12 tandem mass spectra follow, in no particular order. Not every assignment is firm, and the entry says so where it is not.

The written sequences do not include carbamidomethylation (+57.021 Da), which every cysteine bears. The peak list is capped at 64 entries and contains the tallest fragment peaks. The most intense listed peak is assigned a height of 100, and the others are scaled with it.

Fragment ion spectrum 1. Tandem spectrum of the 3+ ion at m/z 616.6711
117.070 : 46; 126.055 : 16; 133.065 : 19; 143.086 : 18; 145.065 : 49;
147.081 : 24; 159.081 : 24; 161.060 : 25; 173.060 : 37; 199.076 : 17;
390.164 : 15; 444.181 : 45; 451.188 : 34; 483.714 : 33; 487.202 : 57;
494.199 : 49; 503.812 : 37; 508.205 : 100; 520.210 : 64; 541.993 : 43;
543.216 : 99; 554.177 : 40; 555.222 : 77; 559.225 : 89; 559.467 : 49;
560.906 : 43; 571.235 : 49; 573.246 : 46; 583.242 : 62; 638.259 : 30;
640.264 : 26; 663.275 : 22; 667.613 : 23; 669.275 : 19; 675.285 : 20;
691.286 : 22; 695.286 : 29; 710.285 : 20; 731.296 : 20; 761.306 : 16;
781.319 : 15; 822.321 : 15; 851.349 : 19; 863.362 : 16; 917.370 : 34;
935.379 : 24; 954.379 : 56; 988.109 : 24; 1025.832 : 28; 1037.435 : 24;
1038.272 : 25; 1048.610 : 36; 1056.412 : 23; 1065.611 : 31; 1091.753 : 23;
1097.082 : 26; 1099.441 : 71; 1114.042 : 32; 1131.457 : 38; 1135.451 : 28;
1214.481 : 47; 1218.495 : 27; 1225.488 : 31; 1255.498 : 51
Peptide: NEDQLKILTM[Oxidation]ELQKK as its M+1 isotope (55%); else QELAYNQQLSEKLKR (10%); else other (35%)
Fragment ions (first sequence):
b5-NH3	583.242

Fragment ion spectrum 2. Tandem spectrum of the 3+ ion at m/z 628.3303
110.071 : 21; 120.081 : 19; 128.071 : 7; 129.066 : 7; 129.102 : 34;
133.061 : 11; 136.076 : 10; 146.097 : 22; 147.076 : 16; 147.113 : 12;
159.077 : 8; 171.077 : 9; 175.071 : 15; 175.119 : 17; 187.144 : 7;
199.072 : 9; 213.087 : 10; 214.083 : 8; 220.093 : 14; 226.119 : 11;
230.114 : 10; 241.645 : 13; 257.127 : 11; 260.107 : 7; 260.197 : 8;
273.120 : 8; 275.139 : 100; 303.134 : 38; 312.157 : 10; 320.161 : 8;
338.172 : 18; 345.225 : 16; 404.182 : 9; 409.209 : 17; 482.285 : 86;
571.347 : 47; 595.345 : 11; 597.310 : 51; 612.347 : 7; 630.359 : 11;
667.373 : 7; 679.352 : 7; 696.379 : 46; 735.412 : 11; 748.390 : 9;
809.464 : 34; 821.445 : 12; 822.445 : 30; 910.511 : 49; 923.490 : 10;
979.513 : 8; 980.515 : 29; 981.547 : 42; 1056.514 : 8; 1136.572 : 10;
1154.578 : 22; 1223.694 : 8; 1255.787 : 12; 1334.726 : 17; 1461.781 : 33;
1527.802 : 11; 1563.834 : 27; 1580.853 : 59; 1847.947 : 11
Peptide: [Delta:H(2)C(2)]-EFTQQNKATLVDHGIR (85%); else other (15%)
Intensity explained: 59% | Species: Homo sapiens
Fragment ions:
H immonium	110.071
F immonium	120.081
a1	128.071
y1	175.119
internal-TQ	230.114
y4++	241.645
internal-QQ	257.127
a2	275.139
b2	303.134
y3	345.225
b3	404.182
y4	482.285
y5	597.310
y11++	612.347
y12-H2O++	667.373
y6-NH3	679.352
y6	696.379
y7	809.464
y8	910.511
y9	981.547
b9-H2O	1056.514
y11	1223.694
y12-NH3	1334.726
y13-H2O	1461.781
y14-NH3	1563.834
y14	1580.853

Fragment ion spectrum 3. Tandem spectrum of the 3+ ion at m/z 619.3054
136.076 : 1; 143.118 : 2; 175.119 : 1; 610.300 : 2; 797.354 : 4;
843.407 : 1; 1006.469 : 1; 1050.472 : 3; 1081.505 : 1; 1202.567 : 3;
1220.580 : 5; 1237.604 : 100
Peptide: no reliable match

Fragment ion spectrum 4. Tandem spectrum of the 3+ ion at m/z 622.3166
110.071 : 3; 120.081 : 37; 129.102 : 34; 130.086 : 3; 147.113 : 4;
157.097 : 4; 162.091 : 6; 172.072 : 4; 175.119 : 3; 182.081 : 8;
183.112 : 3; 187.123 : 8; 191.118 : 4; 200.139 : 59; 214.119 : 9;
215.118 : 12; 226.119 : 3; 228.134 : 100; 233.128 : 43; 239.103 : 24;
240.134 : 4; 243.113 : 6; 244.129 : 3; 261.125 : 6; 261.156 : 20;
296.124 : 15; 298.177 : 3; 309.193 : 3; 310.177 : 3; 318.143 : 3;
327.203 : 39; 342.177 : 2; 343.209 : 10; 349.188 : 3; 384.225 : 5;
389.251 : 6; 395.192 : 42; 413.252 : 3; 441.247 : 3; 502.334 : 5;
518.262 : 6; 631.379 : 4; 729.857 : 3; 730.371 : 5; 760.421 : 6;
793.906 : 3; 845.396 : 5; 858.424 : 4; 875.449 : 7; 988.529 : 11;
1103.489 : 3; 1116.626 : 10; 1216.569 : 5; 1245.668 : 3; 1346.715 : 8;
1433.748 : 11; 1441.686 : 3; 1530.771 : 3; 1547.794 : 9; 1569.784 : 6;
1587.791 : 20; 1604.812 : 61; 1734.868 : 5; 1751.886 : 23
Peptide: [Acetyl]-AFGNSTEKLDEELKNK (85%); else other (15%)
Intensity explained: 39% | Species: Homo sapiens
Fragment ions:
F immonium	120.081
y1-H2O	129.102
y1-NH3	130.086
y1	147.113
internal-GN	172.072
a2	233.128
b2-H2O	243.113
y2-NH3	244.129
b2	261.125
y2	261.156
b3	318.143
y3	389.251
y4	502.334
y5	631.379
y6	760.421
y14-H2O++	793.906
y7-NH3	858.424
y7	875.449
y8	988.529
y9	1116.626
y10	1245.668
y11	1346.715
y12	1433.748
y13-NH3	1530.771
y13	1547.794
y14-NH3	1587.791
y15-NH3	1734.868
y15	1751.886

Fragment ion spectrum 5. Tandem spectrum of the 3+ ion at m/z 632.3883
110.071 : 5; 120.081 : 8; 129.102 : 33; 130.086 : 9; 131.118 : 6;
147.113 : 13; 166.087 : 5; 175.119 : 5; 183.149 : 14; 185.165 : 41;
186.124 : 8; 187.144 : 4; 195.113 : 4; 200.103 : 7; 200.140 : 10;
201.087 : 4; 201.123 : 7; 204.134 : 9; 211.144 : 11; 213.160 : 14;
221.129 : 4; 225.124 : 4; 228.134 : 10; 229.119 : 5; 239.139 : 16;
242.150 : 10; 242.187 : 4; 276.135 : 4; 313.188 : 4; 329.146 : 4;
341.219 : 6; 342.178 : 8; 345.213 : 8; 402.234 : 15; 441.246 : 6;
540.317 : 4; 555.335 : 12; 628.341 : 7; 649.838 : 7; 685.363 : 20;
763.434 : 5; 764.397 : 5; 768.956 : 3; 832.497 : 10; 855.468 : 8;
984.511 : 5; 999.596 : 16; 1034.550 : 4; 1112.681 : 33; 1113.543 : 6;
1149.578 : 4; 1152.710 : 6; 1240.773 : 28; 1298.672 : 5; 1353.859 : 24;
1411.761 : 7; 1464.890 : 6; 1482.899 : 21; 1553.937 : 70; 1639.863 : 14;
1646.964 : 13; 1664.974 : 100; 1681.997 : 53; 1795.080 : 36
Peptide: VLQAELKINIRLTPTGK as its M+1 isotope (99%)
Intensity explained: 70% | Species: Homo sapiens
Fragment ions:
y1-H2O	129.102
y1-NH3	130.086
y1	147.113
a2	185.165
y2-H2O	186.124
internal-QA	200.103
internal-IN-CO	200.140
internal-AE	201.087
y2	204.134
b2	213.160
internal-IN	228.134
internal-LQ	242.150
internal-LK	242.187
internal-LQA	313.188
internal-QAE	329.146
b3	341.219
y4	402.234
y14-NH3++	768.956
y15-H2O++	832.497
y9	999.596
y10	1112.681
y11	1240.773
y12	1353.859
y13-H2O	1464.890
y13	1482.899
y14	1553.937
y15-NH3	1664.974
y15	1681.997
y16	1795.080

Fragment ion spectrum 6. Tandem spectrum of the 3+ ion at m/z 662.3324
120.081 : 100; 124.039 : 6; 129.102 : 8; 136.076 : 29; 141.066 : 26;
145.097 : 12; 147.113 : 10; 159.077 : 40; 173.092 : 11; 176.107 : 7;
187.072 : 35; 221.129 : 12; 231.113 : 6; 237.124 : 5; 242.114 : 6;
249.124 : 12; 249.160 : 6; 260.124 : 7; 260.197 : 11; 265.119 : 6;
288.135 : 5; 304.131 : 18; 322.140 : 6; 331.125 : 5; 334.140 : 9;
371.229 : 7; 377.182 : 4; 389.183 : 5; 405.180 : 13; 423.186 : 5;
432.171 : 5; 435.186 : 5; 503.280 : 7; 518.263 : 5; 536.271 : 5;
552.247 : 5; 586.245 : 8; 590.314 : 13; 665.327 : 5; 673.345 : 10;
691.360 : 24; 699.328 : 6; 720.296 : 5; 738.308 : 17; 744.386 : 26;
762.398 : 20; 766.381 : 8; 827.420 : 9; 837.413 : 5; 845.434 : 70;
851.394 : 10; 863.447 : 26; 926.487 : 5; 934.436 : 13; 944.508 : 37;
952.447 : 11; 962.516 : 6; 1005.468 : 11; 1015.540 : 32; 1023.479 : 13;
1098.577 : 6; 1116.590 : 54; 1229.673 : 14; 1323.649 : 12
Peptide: GEFTGTYITAVT[Dehydrated]ATSNEIK (75%); else GEFTGTYIT[Dehydrated]AVTATSNEIK (10%); else other (15%)
Species: Gallus gallus
Fragment ions (first sequence):
F immonium	120.081
y1-H2O	129.102
Y immonium	136.076
internal-TA-CO	145.097
y1	147.113
a2	159.077
internal-TA	173.092
b2	187.072
internal-FT-CO	221.129
internal-FT-H2O	231.113
internal-TY-CO	237.124
internal-TGT-H2O	242.114
internal-FT	249.124
internal-TGT	260.124
y2	260.197
internal-TY	265.119
internal-GTY-H2O	304.131
internal-GTY	322.140
internal-SNE	331.125
b3	334.140
y3-H2O	371.229
internal-TGTY	423.186
internal-TSNE	432.171
b4	435.186
y4	503.280
y5	590.314
y6-H2O	673.345
y6	691.360
b7-H2O	738.308
y7-H2O	744.386
y7	762.398
y8-H2O	827.420
y8	845.434
b8-H2O	851.394
y9-H2O	926.487
y9	944.508
b9-H2O	952.447
y10	1015.540
b10-H2O	1023.479
y11-H2O	1098.577
y11	1116.590
y12	1229.673

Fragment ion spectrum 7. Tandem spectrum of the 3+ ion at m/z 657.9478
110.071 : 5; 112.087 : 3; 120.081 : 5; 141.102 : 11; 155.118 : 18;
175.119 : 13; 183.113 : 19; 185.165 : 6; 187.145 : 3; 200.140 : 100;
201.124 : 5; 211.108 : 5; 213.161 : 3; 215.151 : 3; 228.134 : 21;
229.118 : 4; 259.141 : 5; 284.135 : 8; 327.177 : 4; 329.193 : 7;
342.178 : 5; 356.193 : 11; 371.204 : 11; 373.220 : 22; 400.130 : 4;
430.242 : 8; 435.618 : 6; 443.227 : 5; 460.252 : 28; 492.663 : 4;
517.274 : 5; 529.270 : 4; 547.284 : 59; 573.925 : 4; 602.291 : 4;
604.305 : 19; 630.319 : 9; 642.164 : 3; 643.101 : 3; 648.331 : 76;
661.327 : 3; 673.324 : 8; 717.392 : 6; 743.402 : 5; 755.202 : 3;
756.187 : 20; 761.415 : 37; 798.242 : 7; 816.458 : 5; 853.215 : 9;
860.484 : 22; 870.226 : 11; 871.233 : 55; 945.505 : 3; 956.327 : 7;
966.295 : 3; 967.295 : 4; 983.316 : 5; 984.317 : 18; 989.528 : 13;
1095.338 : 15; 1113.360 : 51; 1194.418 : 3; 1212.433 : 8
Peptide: NINMDNDLEVLTSSPTR with an iron(III) ion in place of three protons (+52.911 Da); the site is not settled (90%)
Species: Homo sapiens
Fragment ions:
R-NH3 immonium	112.087
y1	175.119
internal-VL-CO	185.165
a2	200.140
internal-DL-CO	201.124
b2-NH3	211.108
internal-VL	213.161
b2	228.134
internal-DL	229.118
y2-NH3	259.141
b3	342.178
y3-NH3	356.193
y3	373.220
y4-NH3	443.227
y4	460.252
y5-H2O	529.270
y5	547.284
y6-H2O	630.319
y6	648.331
y7-H2O	743.402
b6	755.202
y7	761.415
y8	860.484
b7	870.226
b8	983.316
y9	989.528

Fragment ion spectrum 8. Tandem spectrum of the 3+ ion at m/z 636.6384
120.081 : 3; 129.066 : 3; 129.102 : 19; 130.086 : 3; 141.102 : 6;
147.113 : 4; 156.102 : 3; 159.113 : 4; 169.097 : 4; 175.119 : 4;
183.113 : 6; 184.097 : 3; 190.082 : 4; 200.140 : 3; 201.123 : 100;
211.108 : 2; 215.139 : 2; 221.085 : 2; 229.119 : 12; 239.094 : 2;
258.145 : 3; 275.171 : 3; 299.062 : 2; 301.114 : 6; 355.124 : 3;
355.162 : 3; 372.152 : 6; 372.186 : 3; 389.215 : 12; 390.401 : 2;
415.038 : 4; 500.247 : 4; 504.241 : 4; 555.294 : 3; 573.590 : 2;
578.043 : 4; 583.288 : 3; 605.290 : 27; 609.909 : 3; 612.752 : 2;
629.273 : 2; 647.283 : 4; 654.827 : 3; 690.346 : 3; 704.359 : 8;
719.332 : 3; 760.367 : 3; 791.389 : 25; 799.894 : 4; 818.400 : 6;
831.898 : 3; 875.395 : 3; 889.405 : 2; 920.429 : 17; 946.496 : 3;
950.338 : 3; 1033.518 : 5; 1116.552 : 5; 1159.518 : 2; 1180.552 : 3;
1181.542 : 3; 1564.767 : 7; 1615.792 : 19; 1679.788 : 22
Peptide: DLN[Deamidated]GQAKM[Oxidation]IESVTDNQK (90%)
Intensity explained: 74% | Species: Homo sapiens
Fragment ions:
y1-H2O	129.102
y1-NH3	130.086
y1	147.113
internal-AK	200.140
a2	201.123
b2-H2O	211.108
b2	229.119
y2-NH3	258.145
y2	275.171
internal-N[Deamidated]GQ	301.114
internal-N[Deamidated]GQA	372.152
y3-NH3	372.186
y3	389.215
y4	504.241
y5	605.290
y11++	654.827
y12++	690.346
y6	704.359
y7	791.389
b8	875.395
y8	920.429
y9	1033.518
y10-CH4SO	1116.552
y10	1180.552
y14	1564.767
y15-CH4SO	1615.792
y15	1679.788

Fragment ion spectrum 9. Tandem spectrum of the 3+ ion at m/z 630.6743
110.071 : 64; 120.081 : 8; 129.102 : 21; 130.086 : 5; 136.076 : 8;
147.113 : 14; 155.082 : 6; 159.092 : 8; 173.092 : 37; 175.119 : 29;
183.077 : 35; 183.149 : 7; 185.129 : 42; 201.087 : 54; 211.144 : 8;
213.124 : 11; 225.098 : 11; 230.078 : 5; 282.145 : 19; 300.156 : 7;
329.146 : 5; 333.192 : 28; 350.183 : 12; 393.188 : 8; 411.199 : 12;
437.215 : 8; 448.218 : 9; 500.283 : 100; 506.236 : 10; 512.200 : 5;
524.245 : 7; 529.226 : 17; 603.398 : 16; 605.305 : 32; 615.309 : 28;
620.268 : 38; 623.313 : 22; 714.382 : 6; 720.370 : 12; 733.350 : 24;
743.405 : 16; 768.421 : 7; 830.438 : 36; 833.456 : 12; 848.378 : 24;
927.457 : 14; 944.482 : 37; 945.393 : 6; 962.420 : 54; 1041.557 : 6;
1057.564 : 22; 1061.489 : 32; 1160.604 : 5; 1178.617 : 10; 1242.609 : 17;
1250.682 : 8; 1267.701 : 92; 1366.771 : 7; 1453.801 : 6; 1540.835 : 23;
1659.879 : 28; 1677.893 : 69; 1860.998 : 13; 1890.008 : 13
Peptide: [Delta:H(2)C(2)]-SVHSSVPLLNSKDPIDR (85%); else other (15%)
Intensity explained: 59% | Species: Homo sapiens
Fragment ions:
H immonium	110.071
y1	175.119
internal-PL-CO	183.149
a2	185.129
internal-PL	211.144
b2	213.124
internal-HS	225.098
b3	350.183
internal-VHSS	411.199
b4	437.215
y4	500.283
b5-H2O	506.236
b5	524.245
b6-H2O	605.305
y5	615.309
b6	623.313
b7	720.370
y6	743.405
y7	830.438
b8	833.456
y8-NH3	927.457
y8	944.482
y9	1057.564
y11-NH3	1250.682
y11	1267.701
y12	1366.771
y13	1453.801
y14	1540.835
y15-H2O	1659.879
y15	1677.893
precursor	1890.008

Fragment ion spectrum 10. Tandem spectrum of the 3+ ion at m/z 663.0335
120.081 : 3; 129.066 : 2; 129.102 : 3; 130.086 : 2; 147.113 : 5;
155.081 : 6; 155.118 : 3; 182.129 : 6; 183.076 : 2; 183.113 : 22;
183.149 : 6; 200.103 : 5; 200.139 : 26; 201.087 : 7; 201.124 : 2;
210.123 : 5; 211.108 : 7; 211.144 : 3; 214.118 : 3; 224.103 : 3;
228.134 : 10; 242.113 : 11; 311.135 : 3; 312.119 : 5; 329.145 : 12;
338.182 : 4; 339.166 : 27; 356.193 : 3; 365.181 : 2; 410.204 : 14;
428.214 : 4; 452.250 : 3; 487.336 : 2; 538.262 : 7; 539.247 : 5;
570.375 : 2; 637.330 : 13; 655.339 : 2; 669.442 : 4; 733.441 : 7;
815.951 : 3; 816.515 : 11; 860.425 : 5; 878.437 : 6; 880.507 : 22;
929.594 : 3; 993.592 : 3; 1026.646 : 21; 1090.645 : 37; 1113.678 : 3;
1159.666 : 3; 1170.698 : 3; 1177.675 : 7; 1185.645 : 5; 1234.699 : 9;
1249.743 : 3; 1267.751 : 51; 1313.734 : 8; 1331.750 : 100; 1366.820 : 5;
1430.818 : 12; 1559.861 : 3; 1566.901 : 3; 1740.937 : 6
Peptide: QVQAEVPGSPIFVM[Oxidation]RLAK as its M+1 isotope (99%)
Intensity explained: 88% | Species: Homo sapiens
Fragment ions:
F immonium	120.081
y1-H2O	129.102
y1-NH3	130.086
y1	147.113
internal-PG	155.081
internal-AE-H2O	183.076
internal-PI-CO	183.149
internal-QA	200.103
a2	200.139
internal-AE	201.087
y2-NH3	201.124
b2-H2O	210.123
b2-NH3	211.108
internal-PI	211.144
internal-PGS-H2O	224.103
b2	228.134
internal-PGS	242.113
internal-QAE-H2O	311.135
internal-QAE	329.145
b3-H2O	338.182
b3-NH3	339.166
b3	356.193
b4-NH3	410.204
internal-VQAE	428.214
internal-PGSPI	452.250
y4	487.336
b5-H2O	538.262
b5-NH3	539.247
y5-CH4SO	570.375
b6-H2O	637.330
b6	655.339
y6-CH4SO	669.442
y6	733.441
y15++	815.951
b9-H2O	878.437
y7	880.507
y8-CH4SO	929.594
y8	993.592
y9-CH4SO	1026.646
y9	1090.645
y10-CH4SO	1113.678
y10-H2O	1159.666
y11-CH4SO	1170.698
y10	1177.675
y11	1234.699
y12-CH4SO	1267.751
y12-H2O	1313.734
y12	1331.750
y13-CH4SO	1366.820
y13	1430.818
y14	1559.861
y15-CH4SO	1566.901
y16-H2O	1740.937

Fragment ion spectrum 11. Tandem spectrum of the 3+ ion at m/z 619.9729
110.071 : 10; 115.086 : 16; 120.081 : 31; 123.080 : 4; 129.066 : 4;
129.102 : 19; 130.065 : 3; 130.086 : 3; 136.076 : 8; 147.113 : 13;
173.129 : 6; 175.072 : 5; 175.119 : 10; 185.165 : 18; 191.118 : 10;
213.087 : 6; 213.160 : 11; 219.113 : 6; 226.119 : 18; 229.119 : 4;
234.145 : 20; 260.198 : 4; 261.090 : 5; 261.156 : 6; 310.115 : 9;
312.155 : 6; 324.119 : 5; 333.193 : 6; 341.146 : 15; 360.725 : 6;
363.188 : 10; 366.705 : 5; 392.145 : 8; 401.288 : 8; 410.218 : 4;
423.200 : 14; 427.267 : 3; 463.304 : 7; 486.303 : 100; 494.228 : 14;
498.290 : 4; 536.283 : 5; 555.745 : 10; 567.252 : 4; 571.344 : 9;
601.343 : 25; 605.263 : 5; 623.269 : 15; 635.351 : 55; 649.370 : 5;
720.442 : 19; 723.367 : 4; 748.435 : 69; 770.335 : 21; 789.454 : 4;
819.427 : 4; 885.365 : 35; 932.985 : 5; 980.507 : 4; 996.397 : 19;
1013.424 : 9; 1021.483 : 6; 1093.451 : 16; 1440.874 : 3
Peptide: LVLHGDIPQDFEMESK (99%)
Intensity explained: 61% | Species: Homo sapiens
Fragment ions:
H immonium	110.071
F immonium	120.081
y1-H2O	129.102
y1-NH3	130.086
y1	147.113
a2	185.165
b2	213.160
internal-PQ	226.119
internal-DI	229.119
y2	234.145
internal-EM	261.090
internal-HGD	310.115
internal-PQD	341.146
y3	363.188
internal-DFE	392.145
internal-LHGD	423.200
b4	463.304
y4	494.228
y9++	555.745
y5-H2O	605.263
y5	623.269
b6	635.351
a7	720.442
b7	748.435
y6	770.335
y7	885.365
y8-NH3	996.397
y8	1013.424
y9-NH3	1093.451

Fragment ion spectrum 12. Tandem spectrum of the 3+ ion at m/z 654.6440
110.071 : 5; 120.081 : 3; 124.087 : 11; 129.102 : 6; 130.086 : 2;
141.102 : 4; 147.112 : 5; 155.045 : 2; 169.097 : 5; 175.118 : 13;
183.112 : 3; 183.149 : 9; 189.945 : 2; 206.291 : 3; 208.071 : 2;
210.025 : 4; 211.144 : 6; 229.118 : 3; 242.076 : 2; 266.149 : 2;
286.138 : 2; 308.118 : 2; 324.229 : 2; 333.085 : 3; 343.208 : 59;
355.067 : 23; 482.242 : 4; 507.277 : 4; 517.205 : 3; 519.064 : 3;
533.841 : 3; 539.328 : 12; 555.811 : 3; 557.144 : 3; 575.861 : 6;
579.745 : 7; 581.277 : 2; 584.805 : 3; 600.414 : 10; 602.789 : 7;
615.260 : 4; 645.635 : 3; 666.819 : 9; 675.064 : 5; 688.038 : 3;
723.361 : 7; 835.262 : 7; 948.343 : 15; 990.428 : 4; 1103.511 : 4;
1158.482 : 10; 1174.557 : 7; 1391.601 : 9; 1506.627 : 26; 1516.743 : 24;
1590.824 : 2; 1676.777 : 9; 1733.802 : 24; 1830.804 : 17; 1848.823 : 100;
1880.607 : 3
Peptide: IN[Deamidated]GCAIQCRVTTEDPAR (95%)
Intensity explained: 53% | Species: Homo sapiens
Fragment ions:
internal-PA-CO	141.102
internal-PA	169.097
y1	175.118
b2	229.118
b3	286.138
internal-N[Deamidated]GC	333.085
y3	343.208
b5	517.205
y10++	602.789
y11++	666.819
y12++	723.361
y13	1516.743
y14	1676.777
y15	1733.802
y16-H2O	1830.804
y16	1848.823

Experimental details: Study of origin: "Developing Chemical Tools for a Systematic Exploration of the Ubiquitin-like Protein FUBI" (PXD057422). Source species: Homo sapiens. Digest: trypsin. The peptides were measured on Orbitrap Exploris 480. The peak lists were processed by MaxQuant, which moves fragments of known charge to their 1+ m/z.